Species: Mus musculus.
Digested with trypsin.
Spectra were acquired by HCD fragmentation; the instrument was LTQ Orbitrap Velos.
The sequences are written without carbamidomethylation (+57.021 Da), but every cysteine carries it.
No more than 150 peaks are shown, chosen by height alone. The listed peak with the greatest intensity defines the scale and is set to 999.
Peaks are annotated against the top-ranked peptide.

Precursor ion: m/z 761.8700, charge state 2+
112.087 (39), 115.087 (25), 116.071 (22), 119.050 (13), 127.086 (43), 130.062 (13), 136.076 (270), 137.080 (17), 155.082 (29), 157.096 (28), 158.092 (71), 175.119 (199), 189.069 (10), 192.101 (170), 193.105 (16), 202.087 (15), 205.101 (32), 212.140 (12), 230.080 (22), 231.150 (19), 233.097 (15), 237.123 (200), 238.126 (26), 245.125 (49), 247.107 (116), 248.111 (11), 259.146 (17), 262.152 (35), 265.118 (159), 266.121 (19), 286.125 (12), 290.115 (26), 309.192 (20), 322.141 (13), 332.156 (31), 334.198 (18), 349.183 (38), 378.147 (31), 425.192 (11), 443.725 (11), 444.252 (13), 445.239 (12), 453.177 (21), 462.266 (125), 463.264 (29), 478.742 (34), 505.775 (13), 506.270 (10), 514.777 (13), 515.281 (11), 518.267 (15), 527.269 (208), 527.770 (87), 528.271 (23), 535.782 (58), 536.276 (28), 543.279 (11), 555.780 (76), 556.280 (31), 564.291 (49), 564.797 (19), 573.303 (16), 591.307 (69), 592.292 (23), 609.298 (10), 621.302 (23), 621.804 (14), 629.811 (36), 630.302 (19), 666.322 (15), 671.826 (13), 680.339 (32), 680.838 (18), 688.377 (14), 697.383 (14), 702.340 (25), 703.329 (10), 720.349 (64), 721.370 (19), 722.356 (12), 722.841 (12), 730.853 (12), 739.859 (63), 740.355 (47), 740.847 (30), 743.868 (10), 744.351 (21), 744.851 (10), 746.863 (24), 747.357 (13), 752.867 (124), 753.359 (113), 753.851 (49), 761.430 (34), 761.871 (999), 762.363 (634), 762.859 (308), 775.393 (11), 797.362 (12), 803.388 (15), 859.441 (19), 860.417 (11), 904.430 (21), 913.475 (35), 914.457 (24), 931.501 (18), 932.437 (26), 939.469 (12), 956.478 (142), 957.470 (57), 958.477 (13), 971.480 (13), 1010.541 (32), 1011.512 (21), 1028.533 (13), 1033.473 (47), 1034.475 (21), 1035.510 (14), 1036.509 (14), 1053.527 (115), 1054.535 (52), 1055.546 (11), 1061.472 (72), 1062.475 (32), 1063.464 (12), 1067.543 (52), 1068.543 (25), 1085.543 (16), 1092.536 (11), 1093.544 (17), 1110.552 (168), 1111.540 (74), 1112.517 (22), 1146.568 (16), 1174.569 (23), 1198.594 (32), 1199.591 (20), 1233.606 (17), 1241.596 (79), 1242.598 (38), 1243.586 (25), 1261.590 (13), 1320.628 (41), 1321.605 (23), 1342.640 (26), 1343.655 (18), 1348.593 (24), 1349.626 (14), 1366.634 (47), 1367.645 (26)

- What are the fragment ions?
  112.087 immonium R-NH3, 127.086 internal-GP-CO, 136.076 immonium Y, 137.080 immonium Y 13C, 155.082 internal-GP, 158.092 y1-NH3, 175.119 y1, 189.069 internal-MG, 205.101 internal-TM-CO, 233.097 internal-TM, 237.123 a2, 238.126 a2 13C, 245.125 y2-NH3, 247.107 b2-H2O, 248.111 b2-H2O 13C, 262.152 y2, 265.118 b2, 266.121 b2 13C, 290.115 internal-TMG, 332.156 y3-NH3, 349.183 y3, 378.147 b3-H2O, 444.252 y4-H2O, 445.239 y4-NH3, 453.177 b4, 462.266 y4, 478.742 y8-NH3^2, 527.269 y9-NH3^2, 527.770 y9-NH3^2 13C, 528.271 y9-NH3^2 13C2, 535.782 y9^2, 555.780 y10-NH3^2, 556.280 y10-NH3^2 13C, 564.291 y10^2, 564.797 y10^2 13C, 573.303 y5-H2O, 591.307 y5, 609.298 internal-PPREE, 621.302 y11-NH3^2, 621.804 y11-NH3^2 13C, 629.811 y11^2, 671.826 y12-NH3^2, 680.339 y12^2, 680.838 y12^2 13C, 702.340 y6-H2O, 703.329 y6-NH3, 720.349 y6, 752.867 prec-H2O^2, 753.359 prec-NH3^2, 761.871 prec^2, 775.393 a7, 803.388 b7, 859.441 y7-NH3, 904.430 a8, 932.437 b8, 956.478 y8-NH3, 1033.473 a9, 1034.475 a9 13C, 1053.527 y9-NH3, 1054.535 y9-NH3 13C, 1055.546 y9-NH3 13C2, 1061.472 b9, 1062.475 b9 13C, 1110.552 y10-NH3, 1146.568 a10, 1174.569 b10, 1241.596 y11-NH3, 1242.598 y11-NH3 13C, 1243.586 b11-H2O, 1261.590 b11, 1342.640 y12-NH3

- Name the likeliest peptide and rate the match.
  YTMGPPREELSSR, probability 0.99

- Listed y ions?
  y1, y2, y3, y4, y5, y6, y9, y10, y11 and y12.

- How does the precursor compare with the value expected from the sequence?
  Referenced to the computed m/z of 761.8696, the error is +0.6 ppm.

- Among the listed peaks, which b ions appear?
  b2, b4, b7, b8, b9, b10 and b11.